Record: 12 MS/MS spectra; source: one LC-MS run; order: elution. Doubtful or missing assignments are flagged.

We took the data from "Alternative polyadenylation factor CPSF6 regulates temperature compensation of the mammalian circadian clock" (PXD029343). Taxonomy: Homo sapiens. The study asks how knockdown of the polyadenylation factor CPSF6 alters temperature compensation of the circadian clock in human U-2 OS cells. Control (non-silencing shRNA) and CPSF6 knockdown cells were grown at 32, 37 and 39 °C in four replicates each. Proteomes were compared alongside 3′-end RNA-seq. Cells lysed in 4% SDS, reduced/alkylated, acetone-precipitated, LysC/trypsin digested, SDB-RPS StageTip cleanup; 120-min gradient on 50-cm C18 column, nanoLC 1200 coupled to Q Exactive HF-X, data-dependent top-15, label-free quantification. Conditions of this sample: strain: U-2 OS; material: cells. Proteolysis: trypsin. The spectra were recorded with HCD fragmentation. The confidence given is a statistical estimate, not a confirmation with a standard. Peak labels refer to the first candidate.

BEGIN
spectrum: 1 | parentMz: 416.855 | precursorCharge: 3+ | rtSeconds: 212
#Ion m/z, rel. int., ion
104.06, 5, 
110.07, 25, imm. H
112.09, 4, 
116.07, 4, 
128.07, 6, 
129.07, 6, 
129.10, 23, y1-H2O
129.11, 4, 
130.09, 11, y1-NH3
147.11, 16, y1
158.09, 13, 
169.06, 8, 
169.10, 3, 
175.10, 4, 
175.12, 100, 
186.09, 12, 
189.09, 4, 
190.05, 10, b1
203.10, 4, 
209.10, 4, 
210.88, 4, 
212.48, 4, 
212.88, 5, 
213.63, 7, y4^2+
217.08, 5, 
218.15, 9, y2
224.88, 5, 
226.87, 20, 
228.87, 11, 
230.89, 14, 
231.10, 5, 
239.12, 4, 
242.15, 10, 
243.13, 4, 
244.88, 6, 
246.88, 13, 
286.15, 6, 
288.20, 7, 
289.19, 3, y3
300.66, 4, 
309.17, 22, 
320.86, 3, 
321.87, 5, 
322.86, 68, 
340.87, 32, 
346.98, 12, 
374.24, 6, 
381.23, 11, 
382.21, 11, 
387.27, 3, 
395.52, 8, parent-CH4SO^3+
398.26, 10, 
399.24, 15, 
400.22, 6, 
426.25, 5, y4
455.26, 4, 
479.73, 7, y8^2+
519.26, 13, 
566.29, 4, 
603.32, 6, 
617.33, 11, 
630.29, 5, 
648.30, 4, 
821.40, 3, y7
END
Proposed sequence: [+42.0106]-M[+15.9949]THEEHHAAK
Reliability: fairly confident, 90%

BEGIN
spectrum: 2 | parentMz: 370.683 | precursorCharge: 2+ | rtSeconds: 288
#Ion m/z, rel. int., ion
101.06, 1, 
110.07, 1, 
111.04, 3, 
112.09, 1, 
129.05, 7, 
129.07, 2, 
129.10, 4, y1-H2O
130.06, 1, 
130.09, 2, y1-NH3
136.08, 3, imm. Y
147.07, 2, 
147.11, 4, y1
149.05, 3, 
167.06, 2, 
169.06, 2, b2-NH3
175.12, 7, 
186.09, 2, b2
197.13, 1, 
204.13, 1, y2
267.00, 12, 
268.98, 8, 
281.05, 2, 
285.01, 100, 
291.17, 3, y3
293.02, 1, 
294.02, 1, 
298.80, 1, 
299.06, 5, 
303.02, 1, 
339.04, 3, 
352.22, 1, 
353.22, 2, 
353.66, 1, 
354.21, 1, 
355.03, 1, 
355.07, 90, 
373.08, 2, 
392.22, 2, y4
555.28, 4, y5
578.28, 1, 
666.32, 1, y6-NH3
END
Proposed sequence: GQYTSGK
Reliability: fairly confident, 90%

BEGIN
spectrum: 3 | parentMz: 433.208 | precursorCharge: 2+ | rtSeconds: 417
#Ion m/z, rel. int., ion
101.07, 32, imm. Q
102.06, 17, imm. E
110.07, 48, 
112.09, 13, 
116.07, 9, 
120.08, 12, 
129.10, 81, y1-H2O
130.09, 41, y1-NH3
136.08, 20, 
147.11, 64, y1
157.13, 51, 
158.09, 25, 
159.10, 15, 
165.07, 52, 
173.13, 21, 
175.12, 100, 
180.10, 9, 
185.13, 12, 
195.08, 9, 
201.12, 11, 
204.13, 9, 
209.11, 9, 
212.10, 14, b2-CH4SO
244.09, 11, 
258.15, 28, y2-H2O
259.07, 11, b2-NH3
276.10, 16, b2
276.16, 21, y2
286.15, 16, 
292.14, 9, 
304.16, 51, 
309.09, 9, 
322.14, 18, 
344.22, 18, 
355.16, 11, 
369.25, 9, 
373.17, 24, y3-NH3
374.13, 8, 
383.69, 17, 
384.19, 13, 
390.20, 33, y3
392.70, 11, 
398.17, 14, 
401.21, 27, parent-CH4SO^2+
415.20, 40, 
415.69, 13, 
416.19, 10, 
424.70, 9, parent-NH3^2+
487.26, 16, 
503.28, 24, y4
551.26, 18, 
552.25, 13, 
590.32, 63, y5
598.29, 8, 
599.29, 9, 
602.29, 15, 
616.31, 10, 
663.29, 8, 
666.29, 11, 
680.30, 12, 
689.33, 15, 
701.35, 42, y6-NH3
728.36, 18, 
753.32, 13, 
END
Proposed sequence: M[+15.9949]QSLNEK
Reliability: confident, 99%

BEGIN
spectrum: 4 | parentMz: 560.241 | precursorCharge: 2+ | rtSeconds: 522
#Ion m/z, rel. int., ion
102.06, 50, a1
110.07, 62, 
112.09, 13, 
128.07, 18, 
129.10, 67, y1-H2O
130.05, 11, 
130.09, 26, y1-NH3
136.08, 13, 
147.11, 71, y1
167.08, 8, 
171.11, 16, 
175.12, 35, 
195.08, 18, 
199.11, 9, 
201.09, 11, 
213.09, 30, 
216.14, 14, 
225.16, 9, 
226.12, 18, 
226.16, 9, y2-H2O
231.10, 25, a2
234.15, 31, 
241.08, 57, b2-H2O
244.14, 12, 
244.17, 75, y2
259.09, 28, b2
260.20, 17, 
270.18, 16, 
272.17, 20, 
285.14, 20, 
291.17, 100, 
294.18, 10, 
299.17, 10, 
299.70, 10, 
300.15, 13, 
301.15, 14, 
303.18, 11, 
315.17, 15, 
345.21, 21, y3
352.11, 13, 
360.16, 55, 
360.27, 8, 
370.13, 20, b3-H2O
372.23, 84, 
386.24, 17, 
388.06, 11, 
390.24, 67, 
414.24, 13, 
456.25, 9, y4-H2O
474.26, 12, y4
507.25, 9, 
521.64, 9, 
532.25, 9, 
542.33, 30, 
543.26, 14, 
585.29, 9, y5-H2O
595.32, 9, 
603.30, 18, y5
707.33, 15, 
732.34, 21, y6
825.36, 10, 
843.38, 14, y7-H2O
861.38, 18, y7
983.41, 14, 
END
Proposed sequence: EEEEEETPK
Reliability: confident, 99%

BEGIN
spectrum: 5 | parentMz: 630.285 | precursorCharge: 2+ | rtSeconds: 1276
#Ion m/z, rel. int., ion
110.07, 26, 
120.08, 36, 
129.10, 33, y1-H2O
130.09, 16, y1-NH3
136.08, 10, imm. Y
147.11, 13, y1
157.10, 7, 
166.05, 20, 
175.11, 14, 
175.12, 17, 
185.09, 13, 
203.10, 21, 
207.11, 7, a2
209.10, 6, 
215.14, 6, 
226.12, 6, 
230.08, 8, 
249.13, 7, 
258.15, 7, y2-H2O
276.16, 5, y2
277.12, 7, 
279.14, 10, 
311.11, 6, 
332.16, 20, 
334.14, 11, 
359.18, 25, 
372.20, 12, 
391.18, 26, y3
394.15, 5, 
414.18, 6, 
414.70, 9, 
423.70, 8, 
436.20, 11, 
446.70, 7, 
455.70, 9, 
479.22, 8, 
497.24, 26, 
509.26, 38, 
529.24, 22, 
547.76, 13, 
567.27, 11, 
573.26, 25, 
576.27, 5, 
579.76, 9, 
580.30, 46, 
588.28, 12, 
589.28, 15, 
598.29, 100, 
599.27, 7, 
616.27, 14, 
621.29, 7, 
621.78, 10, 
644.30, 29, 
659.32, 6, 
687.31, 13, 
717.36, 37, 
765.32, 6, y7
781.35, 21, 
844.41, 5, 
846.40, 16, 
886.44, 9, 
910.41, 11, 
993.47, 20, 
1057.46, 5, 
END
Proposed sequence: AYLM[+15.9949]TEGSDEK
Reliability: leaning, 75%

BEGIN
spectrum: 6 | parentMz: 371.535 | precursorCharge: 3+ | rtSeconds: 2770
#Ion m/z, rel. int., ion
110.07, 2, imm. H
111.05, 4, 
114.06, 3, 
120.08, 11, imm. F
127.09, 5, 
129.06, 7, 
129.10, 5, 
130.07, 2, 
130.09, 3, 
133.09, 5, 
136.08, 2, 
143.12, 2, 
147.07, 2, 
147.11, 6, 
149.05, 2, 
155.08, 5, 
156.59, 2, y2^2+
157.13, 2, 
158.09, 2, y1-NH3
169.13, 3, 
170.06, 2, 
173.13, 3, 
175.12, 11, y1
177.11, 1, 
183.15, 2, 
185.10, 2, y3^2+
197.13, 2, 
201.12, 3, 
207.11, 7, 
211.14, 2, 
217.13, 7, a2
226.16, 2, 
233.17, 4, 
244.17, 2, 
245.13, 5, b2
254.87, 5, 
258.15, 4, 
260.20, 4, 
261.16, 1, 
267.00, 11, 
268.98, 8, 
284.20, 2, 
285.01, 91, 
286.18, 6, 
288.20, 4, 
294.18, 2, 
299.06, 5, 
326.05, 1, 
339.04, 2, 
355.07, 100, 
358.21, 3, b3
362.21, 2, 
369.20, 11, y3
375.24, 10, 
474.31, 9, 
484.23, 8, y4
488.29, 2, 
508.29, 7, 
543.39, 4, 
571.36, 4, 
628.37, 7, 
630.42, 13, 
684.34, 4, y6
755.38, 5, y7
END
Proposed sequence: PFLASLDGHR
Reliability: fairly confident, 85%

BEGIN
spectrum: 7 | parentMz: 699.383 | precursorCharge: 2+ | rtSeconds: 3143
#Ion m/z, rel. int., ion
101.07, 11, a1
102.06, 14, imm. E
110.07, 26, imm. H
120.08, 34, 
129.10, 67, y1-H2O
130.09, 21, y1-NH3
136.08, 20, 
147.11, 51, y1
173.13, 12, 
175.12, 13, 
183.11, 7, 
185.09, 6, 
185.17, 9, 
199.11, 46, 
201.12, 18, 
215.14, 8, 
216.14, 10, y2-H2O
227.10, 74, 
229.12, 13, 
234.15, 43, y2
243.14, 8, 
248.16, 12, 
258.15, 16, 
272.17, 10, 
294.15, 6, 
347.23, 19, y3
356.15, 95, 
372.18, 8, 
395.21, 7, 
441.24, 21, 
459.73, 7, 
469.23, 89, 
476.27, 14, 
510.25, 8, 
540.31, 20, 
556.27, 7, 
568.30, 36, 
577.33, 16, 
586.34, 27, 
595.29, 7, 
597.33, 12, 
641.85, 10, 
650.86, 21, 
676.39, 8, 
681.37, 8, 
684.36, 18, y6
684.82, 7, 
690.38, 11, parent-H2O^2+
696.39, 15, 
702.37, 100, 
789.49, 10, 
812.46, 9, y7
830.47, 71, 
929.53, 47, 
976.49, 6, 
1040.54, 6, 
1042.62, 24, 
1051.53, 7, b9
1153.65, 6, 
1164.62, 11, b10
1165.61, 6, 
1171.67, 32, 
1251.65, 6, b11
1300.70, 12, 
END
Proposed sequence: QVEQTKEHALSK
Reliability: tentative, 55%

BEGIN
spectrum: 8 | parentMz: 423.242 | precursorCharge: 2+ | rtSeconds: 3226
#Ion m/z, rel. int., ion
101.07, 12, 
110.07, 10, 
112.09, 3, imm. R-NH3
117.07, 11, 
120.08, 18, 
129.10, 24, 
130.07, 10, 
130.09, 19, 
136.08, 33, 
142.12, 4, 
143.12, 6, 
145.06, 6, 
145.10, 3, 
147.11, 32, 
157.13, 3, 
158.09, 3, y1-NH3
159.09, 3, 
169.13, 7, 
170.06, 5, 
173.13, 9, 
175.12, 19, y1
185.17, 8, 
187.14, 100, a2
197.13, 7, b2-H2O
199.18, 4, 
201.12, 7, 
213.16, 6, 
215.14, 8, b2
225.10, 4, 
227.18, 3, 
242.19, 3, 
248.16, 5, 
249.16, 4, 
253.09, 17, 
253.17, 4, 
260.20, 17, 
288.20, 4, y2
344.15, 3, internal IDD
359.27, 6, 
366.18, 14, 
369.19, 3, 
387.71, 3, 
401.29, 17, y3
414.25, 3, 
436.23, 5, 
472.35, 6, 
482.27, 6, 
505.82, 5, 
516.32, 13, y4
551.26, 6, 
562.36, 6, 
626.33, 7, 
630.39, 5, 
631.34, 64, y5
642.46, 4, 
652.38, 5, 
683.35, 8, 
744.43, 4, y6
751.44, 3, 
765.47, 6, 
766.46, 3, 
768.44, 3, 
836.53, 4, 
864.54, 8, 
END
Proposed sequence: TIDDLLR
Reliability: confident, 99%

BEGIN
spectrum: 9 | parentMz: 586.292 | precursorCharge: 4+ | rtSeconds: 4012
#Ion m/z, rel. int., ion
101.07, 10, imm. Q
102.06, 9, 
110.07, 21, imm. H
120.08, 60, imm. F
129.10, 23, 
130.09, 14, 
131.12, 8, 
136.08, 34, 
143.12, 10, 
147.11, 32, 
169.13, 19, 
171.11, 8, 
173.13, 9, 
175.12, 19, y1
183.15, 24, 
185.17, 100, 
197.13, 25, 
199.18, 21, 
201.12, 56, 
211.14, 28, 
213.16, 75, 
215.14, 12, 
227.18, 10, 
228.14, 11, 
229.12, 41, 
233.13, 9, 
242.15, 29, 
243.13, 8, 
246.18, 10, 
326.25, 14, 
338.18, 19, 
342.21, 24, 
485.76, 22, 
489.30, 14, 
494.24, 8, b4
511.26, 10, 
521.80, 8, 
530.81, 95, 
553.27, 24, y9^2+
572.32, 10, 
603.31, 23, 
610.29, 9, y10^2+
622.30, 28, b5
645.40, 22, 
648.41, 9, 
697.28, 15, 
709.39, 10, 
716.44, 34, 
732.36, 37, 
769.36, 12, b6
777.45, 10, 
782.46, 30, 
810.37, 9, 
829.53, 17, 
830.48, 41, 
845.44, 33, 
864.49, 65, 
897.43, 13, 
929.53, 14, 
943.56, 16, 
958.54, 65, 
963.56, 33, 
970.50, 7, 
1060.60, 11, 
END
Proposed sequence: HQDLQFAGLLNPLDSPHHM[+15.9949]R
Reliability: fairly confident, 90%

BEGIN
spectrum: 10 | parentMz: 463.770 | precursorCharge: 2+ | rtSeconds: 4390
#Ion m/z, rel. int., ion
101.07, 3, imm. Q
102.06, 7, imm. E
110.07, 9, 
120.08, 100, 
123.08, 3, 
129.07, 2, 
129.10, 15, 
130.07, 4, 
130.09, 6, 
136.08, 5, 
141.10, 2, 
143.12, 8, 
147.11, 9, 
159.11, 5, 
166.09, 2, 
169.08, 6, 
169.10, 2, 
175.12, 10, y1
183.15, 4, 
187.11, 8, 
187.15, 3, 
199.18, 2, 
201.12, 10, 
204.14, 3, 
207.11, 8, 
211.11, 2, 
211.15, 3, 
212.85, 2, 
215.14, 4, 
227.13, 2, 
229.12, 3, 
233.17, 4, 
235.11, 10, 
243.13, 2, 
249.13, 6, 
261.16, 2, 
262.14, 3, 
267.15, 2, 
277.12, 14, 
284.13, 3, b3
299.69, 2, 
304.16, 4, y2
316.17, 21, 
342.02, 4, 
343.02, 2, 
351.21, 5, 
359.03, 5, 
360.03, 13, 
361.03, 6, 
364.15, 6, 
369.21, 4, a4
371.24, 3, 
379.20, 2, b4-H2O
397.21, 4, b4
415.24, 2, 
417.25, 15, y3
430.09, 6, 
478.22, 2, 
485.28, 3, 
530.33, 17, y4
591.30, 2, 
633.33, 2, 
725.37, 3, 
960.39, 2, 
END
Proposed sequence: [-17.0265]-QATLLLER
Reliability: fairly confident, 90%

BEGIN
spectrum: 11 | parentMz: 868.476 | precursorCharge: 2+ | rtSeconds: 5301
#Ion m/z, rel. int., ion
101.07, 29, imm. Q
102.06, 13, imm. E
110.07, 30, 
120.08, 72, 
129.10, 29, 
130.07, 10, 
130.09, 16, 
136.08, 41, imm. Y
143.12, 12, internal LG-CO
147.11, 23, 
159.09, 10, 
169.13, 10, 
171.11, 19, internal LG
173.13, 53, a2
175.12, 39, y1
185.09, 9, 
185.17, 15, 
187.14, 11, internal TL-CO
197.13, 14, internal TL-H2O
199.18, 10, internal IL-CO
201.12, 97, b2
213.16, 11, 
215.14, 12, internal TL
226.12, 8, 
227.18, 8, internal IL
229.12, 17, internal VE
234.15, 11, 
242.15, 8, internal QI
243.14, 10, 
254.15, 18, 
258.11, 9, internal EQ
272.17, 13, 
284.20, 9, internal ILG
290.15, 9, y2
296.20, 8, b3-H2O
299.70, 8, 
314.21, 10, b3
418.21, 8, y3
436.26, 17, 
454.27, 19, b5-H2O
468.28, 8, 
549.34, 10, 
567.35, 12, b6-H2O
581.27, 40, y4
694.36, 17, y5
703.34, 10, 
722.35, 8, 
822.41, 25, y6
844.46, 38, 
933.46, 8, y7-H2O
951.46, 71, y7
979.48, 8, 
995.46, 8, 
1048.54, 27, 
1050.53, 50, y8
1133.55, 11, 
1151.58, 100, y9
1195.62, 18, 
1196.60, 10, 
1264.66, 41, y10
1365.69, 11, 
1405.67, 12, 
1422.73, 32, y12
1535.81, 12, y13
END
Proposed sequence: SILGTLTVEQIYQDR
Reliability: fairly confident, 90%

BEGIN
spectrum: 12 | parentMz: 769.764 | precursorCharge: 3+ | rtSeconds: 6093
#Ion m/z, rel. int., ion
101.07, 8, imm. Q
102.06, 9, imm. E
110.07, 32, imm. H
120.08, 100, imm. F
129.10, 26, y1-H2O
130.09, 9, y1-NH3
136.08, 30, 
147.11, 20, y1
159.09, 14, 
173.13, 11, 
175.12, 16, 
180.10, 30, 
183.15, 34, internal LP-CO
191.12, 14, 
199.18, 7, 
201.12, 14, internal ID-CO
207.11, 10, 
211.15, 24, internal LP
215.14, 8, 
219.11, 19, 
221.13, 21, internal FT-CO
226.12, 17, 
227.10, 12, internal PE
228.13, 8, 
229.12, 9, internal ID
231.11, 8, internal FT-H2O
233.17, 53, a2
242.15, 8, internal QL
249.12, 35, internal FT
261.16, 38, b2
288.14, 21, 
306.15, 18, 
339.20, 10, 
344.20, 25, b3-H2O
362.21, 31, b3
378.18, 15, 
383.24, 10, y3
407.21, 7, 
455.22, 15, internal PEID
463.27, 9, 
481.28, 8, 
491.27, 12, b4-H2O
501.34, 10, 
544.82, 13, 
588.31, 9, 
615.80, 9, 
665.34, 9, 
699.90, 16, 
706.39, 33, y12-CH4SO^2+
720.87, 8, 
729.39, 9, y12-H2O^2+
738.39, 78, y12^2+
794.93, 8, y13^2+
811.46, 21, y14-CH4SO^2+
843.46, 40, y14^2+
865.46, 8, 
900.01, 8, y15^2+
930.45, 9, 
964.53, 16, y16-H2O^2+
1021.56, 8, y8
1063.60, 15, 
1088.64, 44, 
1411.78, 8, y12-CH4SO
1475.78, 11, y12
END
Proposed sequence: LFTFLPLPEIDHIM[+15.9949]QLHVK
Reliability: confident, 99%